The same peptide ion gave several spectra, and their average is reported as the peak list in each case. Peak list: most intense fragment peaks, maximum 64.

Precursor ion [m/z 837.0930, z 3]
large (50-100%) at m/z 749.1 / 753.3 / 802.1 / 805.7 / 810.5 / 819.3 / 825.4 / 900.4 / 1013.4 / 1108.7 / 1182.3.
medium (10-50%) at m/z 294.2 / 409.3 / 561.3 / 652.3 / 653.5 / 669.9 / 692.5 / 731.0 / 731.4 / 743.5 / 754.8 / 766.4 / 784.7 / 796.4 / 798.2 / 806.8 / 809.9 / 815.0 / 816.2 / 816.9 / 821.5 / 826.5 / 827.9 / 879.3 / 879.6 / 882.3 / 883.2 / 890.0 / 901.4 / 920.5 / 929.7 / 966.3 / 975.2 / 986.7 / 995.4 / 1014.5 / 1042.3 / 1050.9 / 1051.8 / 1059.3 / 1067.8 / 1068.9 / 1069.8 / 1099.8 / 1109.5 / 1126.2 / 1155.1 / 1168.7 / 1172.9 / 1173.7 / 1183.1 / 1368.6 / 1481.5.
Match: VFQDAGIKPQGELLLM[Oxidation]TNEDFK
Chance of being right: 99%
Other candidates: none in contention
Modifications: oxidation on M16; Protein match: Protein bcp1 (bcp1, O74907); Location: 249-270; Order taken from the database: V1-A5, G6-I7, K8-G11, E12-L13
Fragment matches:
- y2, 294.2
- y3, 409.3
- b5, 561.3
- y5, 652.3
- b13++, 692.5
- b7, 731.4
- b14++, 749.1
- y6, 753.3
- b15-H2O++, 796.4
- b15++, 805.7
- y14-H2O++, 816.9
- b16++, 879.3
- y15++, 890.0
- y7, 900.4
- y7 iso1, 901.4
- b17-H2O++, 920.5
- b17++, 929.7
- y17++, 975.2
- b18++, 986.7
- y8, 1013.4
- y8 iso1, 1014.5
- b19-H2O++, 1042.3
- b19++, 1050.9
- b20-H2O++, 1099.8
- b20++, 1108.7
- b21++, 1182.3
- y11, 1368.6

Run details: Derived from Schizosaccharomyces pombe. The spectra were recorded with CID fragmentation. Fragment m/z values are accurate only to about 0.5.